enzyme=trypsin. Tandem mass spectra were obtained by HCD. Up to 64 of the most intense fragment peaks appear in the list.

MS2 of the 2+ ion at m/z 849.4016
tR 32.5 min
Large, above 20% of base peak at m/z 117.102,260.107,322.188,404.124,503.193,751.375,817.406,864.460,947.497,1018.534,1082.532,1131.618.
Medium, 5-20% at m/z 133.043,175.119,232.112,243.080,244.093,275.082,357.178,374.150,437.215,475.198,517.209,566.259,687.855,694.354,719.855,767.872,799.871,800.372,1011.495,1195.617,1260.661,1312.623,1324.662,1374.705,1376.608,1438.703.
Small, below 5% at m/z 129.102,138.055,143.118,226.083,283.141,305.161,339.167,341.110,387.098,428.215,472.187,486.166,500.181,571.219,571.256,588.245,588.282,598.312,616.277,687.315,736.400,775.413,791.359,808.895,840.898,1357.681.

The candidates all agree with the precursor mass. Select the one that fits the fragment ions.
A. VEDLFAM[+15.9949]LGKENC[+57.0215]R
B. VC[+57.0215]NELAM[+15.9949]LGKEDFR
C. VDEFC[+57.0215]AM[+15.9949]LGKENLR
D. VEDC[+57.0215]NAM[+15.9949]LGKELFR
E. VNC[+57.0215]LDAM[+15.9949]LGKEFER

Option B. Matched fragment ions of the b and y series: 2 for A, 20 for B, 2 for C, 4 for D and 4 for E.

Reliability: secure, 99%
What each peak is: y1 (175.119); y2 (322.188); y3 (437.215); y4 (566.259); y5 (694.354); y6 (751.375); y7 (864.460); y8 (1011.495); y9 (1082.532); y10 (1195.617); y10 2+ (598.312); y11 (1324.662); y12 (1438.703); y12 2+ (719.855); y13 2+ (799.871); b2 (260.107); b3 (374.150); b4 (503.193); b5 (616.277); b6 (687.315); y2-NH3 (305.161); y8-CH4SO (947.497); y9-CH4SO (1018.534); y10-CH4SO (1131.618); y11-CH4SO (1260.661); y12-CH4SO (1374.705); y12-CH4SO 2+ (687.855); y13-CH4SO 2+ (767.872); y13-NH3 2+ (791.359); b4-NH3 (486.166); b12-CH4SO (1312.623); a2 (232.112); a4 (475.198); a5 (588.282); prec-CH4SO 2+ (817.406); prec-NH3 2+ (840.898); NE-H2O internal (226.083); NE internal (244.093); C[+57.0215]N internal (275.082); NEL-H2O internal (339.167); NEL internal (357.178); C[+57.0215]NE internal (404.124); NELA internal (428.215); C[+57.0215]NEL internal (517.209); imm C(cam) (133.043); y13 2+ M+1 (800.372)